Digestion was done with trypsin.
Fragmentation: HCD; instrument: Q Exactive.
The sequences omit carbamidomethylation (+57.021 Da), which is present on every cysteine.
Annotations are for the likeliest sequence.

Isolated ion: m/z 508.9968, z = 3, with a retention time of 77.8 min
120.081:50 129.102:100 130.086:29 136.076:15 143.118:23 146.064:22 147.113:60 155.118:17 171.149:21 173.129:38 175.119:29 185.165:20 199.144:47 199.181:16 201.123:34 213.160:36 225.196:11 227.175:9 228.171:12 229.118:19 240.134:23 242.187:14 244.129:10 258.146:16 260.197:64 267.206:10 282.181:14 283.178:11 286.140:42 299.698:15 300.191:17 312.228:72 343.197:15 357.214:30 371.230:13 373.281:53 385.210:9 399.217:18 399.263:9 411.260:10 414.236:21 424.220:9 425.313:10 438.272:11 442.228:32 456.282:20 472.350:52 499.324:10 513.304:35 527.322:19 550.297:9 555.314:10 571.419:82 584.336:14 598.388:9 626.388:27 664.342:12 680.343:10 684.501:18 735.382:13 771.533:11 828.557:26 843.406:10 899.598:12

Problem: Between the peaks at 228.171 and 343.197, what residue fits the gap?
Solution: Observed difference: 115.026. Matching residue: aspartate (D). Residue mass: 115.027.

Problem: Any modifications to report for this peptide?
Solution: No, there is none to report.

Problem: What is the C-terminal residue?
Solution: Lysine [K].

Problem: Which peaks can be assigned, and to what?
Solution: 147.113 -> y1 +K | 260.197 -> y2 +L | 373.281 -> y3 +L | 472.350 -> y4 +V | 571.419 -> y5 +V | 684.501 -> y6 +I | 771.533 -> y7 +S | 828.557 -> y8 +G | 899.598 -> y9 +A | 228.171 -> b2 +VK | 343.197 -> b3 +D | 456.282 -> b4 +L | 513.304 -> b5 +G | 626.388 -> b6 +I | 527.322 -> b11^2 | 129.102 -> y1-18 | 130.086 -> y1-17 | 242.187 -> y2-18 | 438.272 -> b4-18 | 240.134 -> internal GSI-18 | 258.146 -> internal GSI | 282.181 -> internal SIV-18 | 286.140 -> internal DLG | 300.191 -> internal SIV | 312.228 -> internal IVV | 357.214 -> internal KDL | 399.263 -> internal SIVV | 414.236 -> internal KDLG | 425.313 -> internal IVVL

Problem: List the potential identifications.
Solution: VKDLGIAGSIVVLLK [high]

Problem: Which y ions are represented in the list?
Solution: y1, y2, y3, y4, y5, y6, y7, y8 and y9.

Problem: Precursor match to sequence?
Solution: Referenced to the computed m/z of 508.9956, the error is +2.3 ppm.

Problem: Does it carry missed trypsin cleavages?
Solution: Count: 1. Location: after K2.